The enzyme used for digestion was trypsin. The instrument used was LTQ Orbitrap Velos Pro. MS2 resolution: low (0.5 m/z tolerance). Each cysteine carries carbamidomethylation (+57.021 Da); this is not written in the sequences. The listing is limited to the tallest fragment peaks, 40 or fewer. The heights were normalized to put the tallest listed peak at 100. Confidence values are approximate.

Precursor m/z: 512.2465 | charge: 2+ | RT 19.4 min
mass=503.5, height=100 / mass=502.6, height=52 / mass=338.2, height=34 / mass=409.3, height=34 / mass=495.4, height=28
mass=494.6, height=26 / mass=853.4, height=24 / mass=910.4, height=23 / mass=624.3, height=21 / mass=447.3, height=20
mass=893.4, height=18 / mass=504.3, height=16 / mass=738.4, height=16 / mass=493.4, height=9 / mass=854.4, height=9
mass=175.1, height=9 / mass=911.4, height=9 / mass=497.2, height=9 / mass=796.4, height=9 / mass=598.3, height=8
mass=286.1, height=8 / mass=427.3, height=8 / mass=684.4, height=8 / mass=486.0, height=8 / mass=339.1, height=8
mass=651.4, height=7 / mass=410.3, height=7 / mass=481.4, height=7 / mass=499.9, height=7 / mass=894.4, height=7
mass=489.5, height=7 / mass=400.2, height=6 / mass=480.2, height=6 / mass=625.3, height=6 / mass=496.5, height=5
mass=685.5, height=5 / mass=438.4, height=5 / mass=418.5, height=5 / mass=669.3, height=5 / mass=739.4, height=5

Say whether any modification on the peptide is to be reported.
Modifications to report: none.

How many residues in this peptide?
Peptide length = 9 residues.

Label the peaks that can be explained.
175.1 → y1
338.2 → y2
409.3 → y3
624.3 → y5
738.4 → y6
853.4 → y7
427.3 → y7++
910.4 → y8
286.1 → b3
400.2 → b4
893.4 → y8-NH3
497.2 → b5-NH3
598.3 → b6-NH3
669.3 → b7-NH3
503.5 → parent-H2O++
410.3 → y3 13C
625.3 → y5 13C
739.4 → y6 13C
854.4 → y7 13C
894.4 → y8-NH3 13C
911.4 → y8 13C

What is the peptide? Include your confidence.
  LGDNNTAYR [99%]